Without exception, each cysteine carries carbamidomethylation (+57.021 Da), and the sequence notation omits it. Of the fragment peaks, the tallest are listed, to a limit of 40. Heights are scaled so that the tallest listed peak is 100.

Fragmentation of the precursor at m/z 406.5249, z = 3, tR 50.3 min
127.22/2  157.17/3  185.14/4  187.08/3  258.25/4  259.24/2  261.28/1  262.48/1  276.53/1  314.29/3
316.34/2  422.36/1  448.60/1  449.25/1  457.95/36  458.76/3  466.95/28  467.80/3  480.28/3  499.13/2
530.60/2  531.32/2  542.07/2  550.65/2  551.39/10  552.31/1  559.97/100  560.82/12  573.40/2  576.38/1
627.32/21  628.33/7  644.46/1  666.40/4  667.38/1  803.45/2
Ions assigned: y4 551.39 | y5 +D 666.40 | y7++ +EH 466.95 | y8++ +W 559.97 | y7-H2O++ 457.95 | a2 258.25
First choice: VWEHDEQFK (confidence 99%)
Modifications: none
Precursor error: +1.3 ppm
Matched intensity: 66%
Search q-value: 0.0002
Protein's organism: Bdellovibrio bacteriovorus
Neutral mass: 1216.553 Da
Residues whose order the peaks leave open: E3-H4, E6-K9

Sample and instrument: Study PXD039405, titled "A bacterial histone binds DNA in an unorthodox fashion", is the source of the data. Recorded for this sample: organism: Bdellovibrio bacteriovorus; material: cells; extract: sucrose gradient top fraction (soluble cytosolic proteins); method: LTQ Orbitrap Velos, CID, 120 min stepped gradient. Protein cleavage by trypsin. Which fragmentation method? CID. Fragment tolerance: 0.5 m/z.